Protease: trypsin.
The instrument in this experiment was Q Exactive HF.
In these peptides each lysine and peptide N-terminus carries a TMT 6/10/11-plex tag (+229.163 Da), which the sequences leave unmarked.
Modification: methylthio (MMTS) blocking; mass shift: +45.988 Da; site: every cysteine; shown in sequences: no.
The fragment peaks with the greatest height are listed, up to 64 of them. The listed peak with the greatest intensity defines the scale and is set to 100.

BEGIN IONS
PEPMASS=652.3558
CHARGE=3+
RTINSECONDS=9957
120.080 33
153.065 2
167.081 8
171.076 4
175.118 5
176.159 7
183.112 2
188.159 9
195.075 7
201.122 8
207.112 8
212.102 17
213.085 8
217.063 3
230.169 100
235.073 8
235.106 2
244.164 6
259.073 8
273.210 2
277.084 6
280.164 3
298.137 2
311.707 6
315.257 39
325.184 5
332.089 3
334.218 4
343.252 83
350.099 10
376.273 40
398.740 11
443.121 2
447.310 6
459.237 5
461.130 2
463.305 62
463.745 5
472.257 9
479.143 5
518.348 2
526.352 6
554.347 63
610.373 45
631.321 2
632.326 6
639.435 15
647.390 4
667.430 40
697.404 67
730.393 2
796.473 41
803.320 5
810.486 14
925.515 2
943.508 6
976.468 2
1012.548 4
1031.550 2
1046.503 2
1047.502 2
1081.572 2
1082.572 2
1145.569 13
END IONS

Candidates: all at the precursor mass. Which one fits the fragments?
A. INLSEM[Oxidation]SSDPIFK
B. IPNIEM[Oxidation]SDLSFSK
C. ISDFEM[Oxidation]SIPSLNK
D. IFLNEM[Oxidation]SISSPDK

Selected: B, IPNIEM[Oxidation]SDLSFSK.

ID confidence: firm, 99%
Labelled peaks: immonium F (120.080) | internal LS-18 (183.112) | internal LS (201.122) | internal SF-28 (207.112) | internal PN (212.102) | internal M[Oxidation]S-18 (217.063) | intact tag (230.169) | internal M[Oxidation]S (235.073) | internal SF (235.106) | internal EM[Oxidation]-18 (259.073) | internal EM[Oxidation] (277.084) | a1 (315.257) | internal PNI (325.184) | internal M[Oxidation]SD-18 (332.089) | b1 (343.252) | internal M[Oxidation]SD (350.099) | y1 (376.273) | y2 (463.305) | internal EM[Oxidation]SD (479.143) | a3 (526.352) | b3 (554.347) | y3 (610.373) | a4 (639.435) | b4 (667.430) | y4 (697.404) | b5 (796.473) | y5 (810.486) | y6 (925.515) | b6 (943.508) | y7 (1012.548) | b8-64 (1081.572) | b8-64 iso1 (1082.572) | b8 (1145.569)